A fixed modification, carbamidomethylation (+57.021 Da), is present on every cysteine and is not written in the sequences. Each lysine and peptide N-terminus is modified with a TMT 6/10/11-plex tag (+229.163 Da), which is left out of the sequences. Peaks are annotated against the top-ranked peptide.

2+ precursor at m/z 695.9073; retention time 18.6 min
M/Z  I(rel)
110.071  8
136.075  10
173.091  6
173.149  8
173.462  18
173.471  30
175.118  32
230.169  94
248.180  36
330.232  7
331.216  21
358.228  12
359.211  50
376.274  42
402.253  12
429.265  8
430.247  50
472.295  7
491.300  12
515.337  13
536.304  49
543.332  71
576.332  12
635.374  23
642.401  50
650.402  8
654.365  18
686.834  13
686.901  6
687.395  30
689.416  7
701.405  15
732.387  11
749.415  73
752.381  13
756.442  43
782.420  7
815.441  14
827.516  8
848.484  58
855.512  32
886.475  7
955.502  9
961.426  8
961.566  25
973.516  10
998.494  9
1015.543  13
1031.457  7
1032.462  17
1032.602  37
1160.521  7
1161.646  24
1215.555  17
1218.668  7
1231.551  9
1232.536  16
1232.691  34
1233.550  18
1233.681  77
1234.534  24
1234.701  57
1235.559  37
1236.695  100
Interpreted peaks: y1 +K 376.274; y2 +C 536.304; y3 +V 635.374; y4 +N 749.415; y5 +V 848.484; y6 +L 961.566; y7 +A 1032.602; b1 +E 359.211; b2 +A 430.247; b3 +L 543.332; b4 +V 642.401; b5 +N 756.442; b6 +V 855.512; b7 +C 1015.543; y4-NH3 732.387; a1 331.216; a2 402.253; a3 515.337; a6 827.516; p-H2O(2+) 686.901; p-NH3(2+) 687.395; intact tag 230.169
Peptide: EALVNVCK [99%]
Modifications: only the fixed ones
Elemental formula: C55[13C]8H109N13[15N]2O17S
Theoretical neutral mass: 1389.8056 Da
Mass error: -4.0 ppm
Matched intensity: 51%
Bond coverage: 7 of 7
Protein's organism: Chaetomium thermophilum
Neutral mass: 1389.800 Da

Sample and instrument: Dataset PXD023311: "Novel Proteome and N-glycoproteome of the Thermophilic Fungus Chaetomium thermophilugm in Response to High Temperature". Source organism: Thermochaetoides thermophila. Sample details: strain: CGMCC 3.17990; material: mycelium; medium: CCM medium; time: 3 days growth; temperature: 30, 50 and 55 °C mixed in one TMT set; fraction: 8. Protease for the digest: trypsin. The measurements used Q Exactive Plus as the mass spectrometer and HCD for fragmentation.